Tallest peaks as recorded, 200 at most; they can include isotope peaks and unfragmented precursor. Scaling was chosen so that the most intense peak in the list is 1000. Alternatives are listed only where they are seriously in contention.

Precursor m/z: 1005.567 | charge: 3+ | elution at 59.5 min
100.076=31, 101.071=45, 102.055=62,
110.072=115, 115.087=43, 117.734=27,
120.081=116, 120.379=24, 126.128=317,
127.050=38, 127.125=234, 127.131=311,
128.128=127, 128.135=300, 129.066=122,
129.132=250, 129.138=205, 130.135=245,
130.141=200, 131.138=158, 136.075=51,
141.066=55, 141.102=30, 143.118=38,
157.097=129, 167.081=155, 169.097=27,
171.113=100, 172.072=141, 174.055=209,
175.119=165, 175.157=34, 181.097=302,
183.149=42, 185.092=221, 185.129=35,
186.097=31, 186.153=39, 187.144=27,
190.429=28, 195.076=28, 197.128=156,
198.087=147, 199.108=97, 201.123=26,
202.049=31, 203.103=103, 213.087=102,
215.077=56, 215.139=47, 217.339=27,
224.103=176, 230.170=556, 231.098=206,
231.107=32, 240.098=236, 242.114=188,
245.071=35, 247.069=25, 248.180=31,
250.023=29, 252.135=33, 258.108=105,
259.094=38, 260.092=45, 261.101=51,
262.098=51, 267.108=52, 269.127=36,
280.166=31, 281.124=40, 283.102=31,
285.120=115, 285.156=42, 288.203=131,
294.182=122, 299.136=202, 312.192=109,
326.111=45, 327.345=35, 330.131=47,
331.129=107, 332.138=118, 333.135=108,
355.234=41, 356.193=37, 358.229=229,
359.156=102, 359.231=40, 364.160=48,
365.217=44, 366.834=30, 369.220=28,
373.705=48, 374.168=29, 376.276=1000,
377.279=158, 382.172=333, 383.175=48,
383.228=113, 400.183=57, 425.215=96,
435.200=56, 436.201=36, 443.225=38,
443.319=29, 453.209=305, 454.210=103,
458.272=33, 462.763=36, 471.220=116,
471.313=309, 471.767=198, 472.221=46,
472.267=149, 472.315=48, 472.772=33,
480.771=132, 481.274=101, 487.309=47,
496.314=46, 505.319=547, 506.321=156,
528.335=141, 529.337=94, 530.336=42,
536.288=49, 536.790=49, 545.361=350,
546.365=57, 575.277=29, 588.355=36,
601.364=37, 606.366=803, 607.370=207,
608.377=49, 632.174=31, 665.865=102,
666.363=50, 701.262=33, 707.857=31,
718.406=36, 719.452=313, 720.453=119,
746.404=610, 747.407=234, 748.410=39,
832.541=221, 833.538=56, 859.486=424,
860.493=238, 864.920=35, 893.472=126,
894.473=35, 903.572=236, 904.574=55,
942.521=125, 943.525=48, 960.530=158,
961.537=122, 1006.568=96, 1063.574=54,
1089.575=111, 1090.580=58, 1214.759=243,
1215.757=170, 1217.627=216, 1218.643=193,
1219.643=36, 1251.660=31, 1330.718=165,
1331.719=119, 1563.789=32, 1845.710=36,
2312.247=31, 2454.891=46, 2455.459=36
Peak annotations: immonium Q 101.07, immonium E 102.06, reporter 126.13, reporter 127.13, reporter 127.13, reporter 128.13, reporter 128.14, reporter 129.13, reporter 129.14, reporter 130.14, reporter 130.14, reporter 131.14, internal AP-CO 141.10, internal IG-CO 143.12, internal PS-CO 157.10, internal PS-H2O 167.08, internal AP 169.10, internal IG 171.11, internal PT-H2O 181.10, internal PS 185.09, internal LA 185.13, internal PS 13C 186.10, internal LT-CO 187.14, internal LT-H2O 197.13, internal PT 199.11, internal TE-CO 203.10, internal TE-H2O 213.09, internal LT 215.14, internal PSG-H2O 224.10, tag ion 230.17, internal TE 231.10, internal EQ-H2O 240.10, internal PSG 242.11, internal EQ 258.11, internal PTL-H2O 294.18, internal PSGG 299.14, internal PTL 312.19, b1 358.23, internal TEQ 359.16, b1 13C 359.23, y1 376.28, y1 13C 377.28, internal APTL 383.23, internal PSGGT 400.18, a2 443.32, internal PSGGTA 471.22, b2 471.31, internal PSGGTA 13C 472.22, y2-H2O 487.31, internal PTLAL 496.31, y2 505.32, y2 13C 506.32, b3 528.34, b3 13C 529.34, b3 13C2 530.34, y3-H2O 588.36, y3 606.37, y3 13C 607.37, y3 13C2 608.38, a4 718.41, y4 719.45, y4 13C 720.45, b4 746.40, b4 13C 747.41, b4 13C2 748.41, y5 832.54, y5 13C 833.54, b5 859.49, b5 13C 860.49, y6 903.57, y6 13C 904.57, b6-H2O 942.52, b6-H2O 13C 943.53, b6 960.53, b6 13C 961.54, b7 1089.58, b7 13C 1090.58, y9 1214.76, y9 13C 1215.76, b8 1217.63, b9 1330.72, b9 13C 1331.72
Leading candidate: [TMT6plex]-QIGW[Dioxidation]LTEQLPSGGTAPTLALLTEK[TMT6plex] (prob. 90%)
Modified residues: a TMT 6/10/11-plex tag on the N-terminus, dioxidation on W4 and a TMT 6/10/11-plex tag on K24
Intensity explained: 69%
Stretches of unproven order: P10-A15, P16-L18

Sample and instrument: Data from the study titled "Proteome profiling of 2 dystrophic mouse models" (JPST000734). The sample is from Mus musculus. Conditions of this sample: strain: C57BL/6 background; material: tibialis anterior muscle; health: mixed: healthy and Duchenne muscular dystrophy models; multiplexed genotypes: wild type, mdx, mdx52 (3 mice each); fraction: IEF fraction 55. Digestion: trypsin. Fragment spectra were generated by HCD and measured on Q Exactive.